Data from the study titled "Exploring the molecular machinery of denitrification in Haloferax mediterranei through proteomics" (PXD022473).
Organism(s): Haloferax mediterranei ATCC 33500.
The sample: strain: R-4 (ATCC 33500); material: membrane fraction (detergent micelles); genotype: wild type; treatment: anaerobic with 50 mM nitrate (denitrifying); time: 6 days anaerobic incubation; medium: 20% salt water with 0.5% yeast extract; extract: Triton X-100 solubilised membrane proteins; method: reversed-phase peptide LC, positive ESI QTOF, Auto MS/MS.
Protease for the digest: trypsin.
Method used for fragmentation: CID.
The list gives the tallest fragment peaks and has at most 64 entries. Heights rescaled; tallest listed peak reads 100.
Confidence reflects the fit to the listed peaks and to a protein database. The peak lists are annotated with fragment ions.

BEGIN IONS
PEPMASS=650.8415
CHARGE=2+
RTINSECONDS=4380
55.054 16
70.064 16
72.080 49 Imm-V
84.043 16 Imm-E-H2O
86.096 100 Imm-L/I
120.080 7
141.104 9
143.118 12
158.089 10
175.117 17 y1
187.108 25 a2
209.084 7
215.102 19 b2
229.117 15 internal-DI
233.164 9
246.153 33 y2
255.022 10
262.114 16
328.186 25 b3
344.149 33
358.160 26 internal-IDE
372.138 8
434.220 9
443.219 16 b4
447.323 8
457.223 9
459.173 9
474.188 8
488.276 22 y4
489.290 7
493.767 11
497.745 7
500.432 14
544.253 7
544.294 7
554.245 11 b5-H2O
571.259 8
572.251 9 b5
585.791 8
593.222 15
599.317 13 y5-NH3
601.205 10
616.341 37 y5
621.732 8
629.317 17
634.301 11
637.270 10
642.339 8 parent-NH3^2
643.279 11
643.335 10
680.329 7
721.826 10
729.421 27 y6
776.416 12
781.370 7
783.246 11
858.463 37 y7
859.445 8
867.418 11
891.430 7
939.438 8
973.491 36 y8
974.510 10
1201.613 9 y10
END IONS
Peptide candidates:
- VDIDELQELAR (99%)
PTMs: none
Error: +1.1 ppm
Intensity explained: 55%
From protein: Thioredoxin (trxA, I3R4G9)
Residues: 62-72
Species: Haloferax mediterranei